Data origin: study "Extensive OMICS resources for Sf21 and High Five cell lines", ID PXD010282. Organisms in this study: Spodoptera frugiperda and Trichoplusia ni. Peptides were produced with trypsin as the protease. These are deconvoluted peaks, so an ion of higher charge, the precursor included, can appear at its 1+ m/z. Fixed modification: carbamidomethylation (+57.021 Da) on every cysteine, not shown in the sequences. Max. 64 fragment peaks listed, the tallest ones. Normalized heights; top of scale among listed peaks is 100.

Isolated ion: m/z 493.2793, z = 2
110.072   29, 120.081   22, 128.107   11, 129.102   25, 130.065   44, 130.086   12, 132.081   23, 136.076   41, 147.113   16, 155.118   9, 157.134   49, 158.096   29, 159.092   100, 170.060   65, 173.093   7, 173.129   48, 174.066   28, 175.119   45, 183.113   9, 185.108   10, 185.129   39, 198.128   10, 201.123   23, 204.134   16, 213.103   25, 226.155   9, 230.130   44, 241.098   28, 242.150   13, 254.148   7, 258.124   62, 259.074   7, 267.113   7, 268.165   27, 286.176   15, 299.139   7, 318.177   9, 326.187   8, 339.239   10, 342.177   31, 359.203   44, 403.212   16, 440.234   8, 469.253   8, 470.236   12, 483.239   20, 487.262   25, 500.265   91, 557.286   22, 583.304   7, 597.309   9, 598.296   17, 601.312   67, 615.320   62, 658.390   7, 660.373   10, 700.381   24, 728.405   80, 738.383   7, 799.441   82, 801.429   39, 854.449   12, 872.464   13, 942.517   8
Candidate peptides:
1. LATVTPPMR (99%)
Modifications: none
Intensity explained: 29%
Bonds covered: 7 of 8
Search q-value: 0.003
Residues the ladder does not order: P7-M8
Identified fragments:
110.072   29 n/a, 120.081   22 n/a, 128.107   11 n/a, 129.102   25 n/a, 130.065   44 n/a, 130.086   12 n/a, 132.081   23 n/a, 136.076   41 n/a, 147.113   16 n/a, 155.118   9 n/a, 157.134   49 a_2, 158.096   29 n/a, 159.092   100 n/a, 170.060   65 n/a, 173.093   7 n/a, 173.129   48 n/a, 174.066   28 n/a, 175.119   45 y_1, 183.113   9 n/a, 185.108   10 n/a, 185.129   39 b_2, 198.128   10 n/a, 201.123   23 n/a, 204.134   16 n/a, 213.103   25 n/a, 226.155   9 n/a, 230.130   44 n/a, 241.098   28 n/a, 242.150   13 n/a, 254.148   7 n/a, 258.124   62 n/a, 259.074   7 n/a, 267.113   7 n/a, 268.165   27 b_3-18, 286.176   15 b_3, 299.139   7 n/a, 318.177   9 n/a, 326.187   8 n/a, 339.239   10 n/a, 342.177   31 y_6-17(2+), 359.203   44 n/a, 403.212   16 y_3, 440.234   8 n/a, 469.253   8 n/a, 470.236   12 n/a, 483.239   20 y_4-17, 487.262   25 n/a, 500.265   91 y_4, 557.286   22 n/a, 583.304   7 y_5-18, 597.309   9 n/a, 598.296   17 n/a, 601.312   67 y_5, 615.320   62 n/a, 658.390   7 n/a, 660.373   10 n/a, 700.381   24 y_6, 728.405   80 n/a, 738.383   7 n/a, 799.441   82 n/a, 801.429   39 y_7, 854.449   12 y_8-18, 872.464   13 y_8, 942.517   8 n/a